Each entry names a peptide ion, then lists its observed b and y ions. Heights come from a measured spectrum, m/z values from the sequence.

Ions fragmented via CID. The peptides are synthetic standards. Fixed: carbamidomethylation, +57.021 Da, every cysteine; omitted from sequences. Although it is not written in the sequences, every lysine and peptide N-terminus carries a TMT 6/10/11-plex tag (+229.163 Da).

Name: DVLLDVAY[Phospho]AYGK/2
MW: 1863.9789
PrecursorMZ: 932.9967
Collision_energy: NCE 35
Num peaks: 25
345.197 200 b1
376.276 130 y1
433.297 180 y2
444.266 210 b2
557.350 330 b3
596.361 180 y3
654.826 80 y9++
667.398 170 y4
670.434 300 b4
711.368 10 y10++
760.902 20 y11++
785.461 959 b5
884.529 999 b6
910.427 400 y5
955.566 160 b7
981.464 300 y6
1080.533 699 y7
1195.560 360 y8
1198.596 130 b8
1269.633 130 b9
1308.644 210 y9
1421.728 190 y10
1432.696 100 b10
1489.718 80 b11
1520.796 120 y11

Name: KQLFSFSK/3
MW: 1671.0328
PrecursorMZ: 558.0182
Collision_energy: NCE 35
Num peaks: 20
294.218 154 b1++
358.247 577 b2++
376.276 154 y1
414.789 999 b3++
463.308 403 y2
488.323 653 b4++
531.839 596 b5++
543.313 19 y7++
587.428 77 b1
605.373 115 b6++
610.376 307 y3
648.889 115 b7++
697.408 615 y4
715.487 38 b2
828.571 58 b3
844.477 423 y5
957.561 96 y6
975.639 38 b4
1085.619 58 y7
1209.740 19 b6

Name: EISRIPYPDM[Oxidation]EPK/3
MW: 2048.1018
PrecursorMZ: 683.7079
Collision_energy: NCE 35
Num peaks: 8
376.276 43 y1
473.328 217 y2
602.371 43 y3
650.859 999 b9++
667.847 87 y9++
749.406 130 y4
788.898 43 b11++
789.413 87 y11++

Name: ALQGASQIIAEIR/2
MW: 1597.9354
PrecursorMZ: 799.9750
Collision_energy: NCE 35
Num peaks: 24
288.203 529 y2
301.207 370 b1
414.291 460 b2
417.246 70 y3
488.283 140 y4
529.304 20 y10++
542.350 609 b3
599.371 200 b4
601.367 200 y5
670.409 260 b5
714.451 90 y6
757.441 140 b6
842.509 90 y7
885.499 310 b7
929.541 290 y8
998.583 450 b8
1000.579 160 y9
1057.600 899 y10
1111.667 390 b9
1182.704 290 b10
1185.659 709 y11
1298.743 509 y12
1311.747 999 b11
1424.831 210 b12

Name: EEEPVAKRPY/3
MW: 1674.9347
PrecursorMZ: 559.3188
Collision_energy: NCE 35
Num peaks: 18
279.134 100 y2
359.213 90 b1
396.750 20 y4++
432.269 30 y5++
435.235 20 y3
481.803 10 y6++
488.255 260 b2
530.329 999 y7++
594.851 170 y8++
617.298 879 b3
621.361 240 b7++
659.372 120 y9++
699.411 30 b8++
714.351 40 b4
813.419 50 b5
863.530 20 y5
884.456 20 b6
1059.651 20 y7

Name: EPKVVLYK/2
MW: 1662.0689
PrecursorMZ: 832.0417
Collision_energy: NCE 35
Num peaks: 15
359.213 70 b1
376.276 60 y1
506.334 20 b5++
539.339 80 y2
562.876 30 b6++
644.407 20 b7++
652.939 999 y7++
751.492 80 y4
813.523 50 b3
850.560 40 y5
912.592 50 b4
1011.660 70 b5
1124.744 60 b6
1287.808 40 b7
1304.871 180 y7

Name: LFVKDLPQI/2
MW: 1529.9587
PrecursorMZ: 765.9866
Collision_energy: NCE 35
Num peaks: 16
343.254 50 b1
357.213 90 y3
470.297 70 y4
473.828 50 b4++
490.323 50 b2
531.342 999 b5++
587.884 410 b6++
589.391 40 b3
636.410 60 b7++
700.439 350 b8++
942.582 50 y6
946.649 20 b4
1041.651 50 y7
1061.676 240 b5
1174.760 240 b6
1188.719 80 y8

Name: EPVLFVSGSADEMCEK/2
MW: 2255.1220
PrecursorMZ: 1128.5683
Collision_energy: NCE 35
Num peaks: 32
359.213 190 b1
376.276 90 y1
456.266 80 b2
505.318 60 y2
555.334 200 b3
665.349 170 y3
668.418 539 b4
796.389 190 y4
815.486 649 b5
851.405 20 y13++
914.555 490 b6
925.432 579 y5
949.466 80 y15++
1001.587 230 b7
1040.459 230 y6
1058.608 80 b8
1111.496 180 y7
1145.640 50 b9
1198.528 210 y8
1216.677 30 b10
1255.550 509 y9
1331.704 460 b11
1342.582 999 y10
1441.650 539 y11
1460.747 90 b12
1588.719 460 y12
1591.787 80 b13
1701.802 210 y13
1751.818 20 b14
1800.871 30 y14
1880.861 120 b15
1897.924 549 y15

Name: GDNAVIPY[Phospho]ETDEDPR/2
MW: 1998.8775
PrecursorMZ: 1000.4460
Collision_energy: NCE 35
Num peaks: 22
402.219 120 b2
516.262 110 b3
587.299 120 b4
631.268 40 y5
686.367 400 b5
707.300 10 y11++
732.316 30 y6
799.451 759 b6
857.354 20 y14++
861.358 50 y7
896.504 20 b7
1104.388 20 y8
1139.534 40 b8
1201.441 430 y9
1268.576 40 b9
1314.525 210 y10
1369.624 50 b10
1413.593 30 y11
1484.651 140 b11
1598.673 70 y13
1613.693 40 b12
1728.720 999 b13

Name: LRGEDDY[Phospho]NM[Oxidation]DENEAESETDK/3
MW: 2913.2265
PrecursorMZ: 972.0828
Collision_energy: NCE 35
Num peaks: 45
343.254 50 b1
376.276 370 y1
400.727 170 b5++
458.240 380 b6++
491.303 150 y2
499.355 80 b2
556.377 30 b3
579.755 50 b7++
592.350 430 y3
636.777 130 b8++
685.419 80 b4
710.294 130 b9++
721.393 240 y4
767.808 809 b10++
800.446 360 b5
808.425 999 y5
821.851 20 y12++
832.329 280 b11++
878.873 40 y13++
889.351 310 b12++
915.473 200 b6
937.468 519 y6
953.872 689 b13++
989.390 360 b14++
1000.388 30 y14++
1008.505 579 y7
1053.912 949 b15++
1057.901 40 y15++
1097.428 120 b16++
1115.414 20 y16++
1137.547 160 y8
1158.503 60 b7
1161.949 280 b17++
1208.447 20 y18++
1212.473 30 b18++
1251.590 190 y9
1269.986 400 b19++
1272.546 70 b8
1286.497 50 y19++
1380.633 260 y10
1419.581 20 b9
1495.660 60 y11
1534.608 50 b10
1663.651 30 b11
1999.768 40 y14

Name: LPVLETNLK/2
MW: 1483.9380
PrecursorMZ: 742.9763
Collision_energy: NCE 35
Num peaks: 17
343.254 370 b1
376.276 100 y1
440.307 20 b2
489.360 60 y2
539.375 60 b3
571.853 50 y8++
603.403 60 y3
652.460 80 b4
704.450 180 y4
781.502 90 b5
833.493 120 y5
882.550 30 b6
946.577 130 y6
996.593 30 b7
1045.646 30 y7
1109.677 40 b8
1142.698 999 y8

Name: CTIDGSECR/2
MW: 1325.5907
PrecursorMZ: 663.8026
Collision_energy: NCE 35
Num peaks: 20
276.116 15 y4++
304.626 15 y5++
335.150 787 y2
362.140 30 y6++
390.201 30 b1
418.682 30 y7++
464.192 182 y3
469.206 30 y8++
491.249 61 b2
551.224 166 y4
604.333 61 b3
608.246 681 y5
719.360 651 b4
723.273 121 y6
776.381 424 b5
836.357 272 y7
863.413 500 b6
937.404 303 y8
992.456 999 b7
1152.486 363 b8